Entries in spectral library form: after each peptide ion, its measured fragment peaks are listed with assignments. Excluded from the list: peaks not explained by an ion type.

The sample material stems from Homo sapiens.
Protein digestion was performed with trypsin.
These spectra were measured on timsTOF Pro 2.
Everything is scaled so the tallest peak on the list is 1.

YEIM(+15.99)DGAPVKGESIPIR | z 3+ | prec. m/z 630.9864
[265.116 0.16] <a2>
[385.250 0.31] <y3>
[548.339 0.76] <y10++>
[585.378 0.19] <y5>
[612.369 0.13] <y12++>
[771.432 0.81] <y7>
[796.323 0.15] <b7>
[864.437 0.23] <y16++>
[882.487 0.10] <y8-NH3>
[899.536 0.30] <y8>
[1078.630 0.14] <y10-NH3>
[1095.647 0.38] <y10>
[1338.741 0.43] <y13>
[1485.765 0.45] <y14>
[1598.841 1.00] <y15>
Match confidence: confident